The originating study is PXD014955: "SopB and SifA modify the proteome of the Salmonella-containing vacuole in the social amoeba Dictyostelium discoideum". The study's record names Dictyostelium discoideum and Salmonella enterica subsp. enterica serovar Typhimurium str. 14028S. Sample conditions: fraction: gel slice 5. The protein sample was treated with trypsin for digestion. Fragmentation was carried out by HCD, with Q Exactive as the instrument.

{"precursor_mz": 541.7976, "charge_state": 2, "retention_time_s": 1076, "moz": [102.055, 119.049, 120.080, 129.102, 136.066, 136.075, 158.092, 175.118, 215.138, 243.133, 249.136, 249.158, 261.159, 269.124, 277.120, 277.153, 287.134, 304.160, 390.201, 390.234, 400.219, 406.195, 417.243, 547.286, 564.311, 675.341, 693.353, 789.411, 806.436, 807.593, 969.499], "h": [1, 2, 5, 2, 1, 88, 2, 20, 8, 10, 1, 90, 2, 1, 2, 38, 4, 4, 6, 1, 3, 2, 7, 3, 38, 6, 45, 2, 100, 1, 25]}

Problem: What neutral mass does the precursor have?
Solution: With 1.00728 as the proton mass, (m/z − 1.00728) × 2 = 1081.581 Da.

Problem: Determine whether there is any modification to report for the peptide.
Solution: None.

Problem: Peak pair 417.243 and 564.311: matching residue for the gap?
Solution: The difference is 147.068, which corresponds to phenylalanine (F), residue mass 147.068.

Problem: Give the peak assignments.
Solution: 175.118: y1+ +R | 304.160: y2+ +E | 417.243: y3+ +L | 564.311: y4+ +F | 693.353: y5+ +E | 806.436: y6+ +L | 969.499: y7+ +Y | 277.153: b2+ +LY | 390.234: b3+ +L | 158.092: y1-NH3+ | 287.134: y2-NH3+ | 400.219: y3-NH3+ | 547.286: y4-NH3+ | 675.341: y5-H2O+ | 789.411: y6-NH3+ | 249.158: a2+ | 215.138: int LE-CO | 243.133: int LE | 261.159: int FL | 390.201: int LEF | 406.195: int YLE | 102.055: Imm-E | 120.080: Imm-F | 136.075: Imm-Y

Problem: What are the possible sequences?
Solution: LYLEFLER, near certain, 99%

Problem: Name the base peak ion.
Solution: The peak at m/z 806.436 is assigned to y6+, which represents the last 6 residues (LEFLER), charge 1+.

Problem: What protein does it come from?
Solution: V-type proton ATPase subunit B (vatB, Q76NU1, Dictyostelium discoideum), residues 427 to 434.

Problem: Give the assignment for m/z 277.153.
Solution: Peak at m/z 277.153, assigned b2+: the first 2 residues (LY), charge 1+.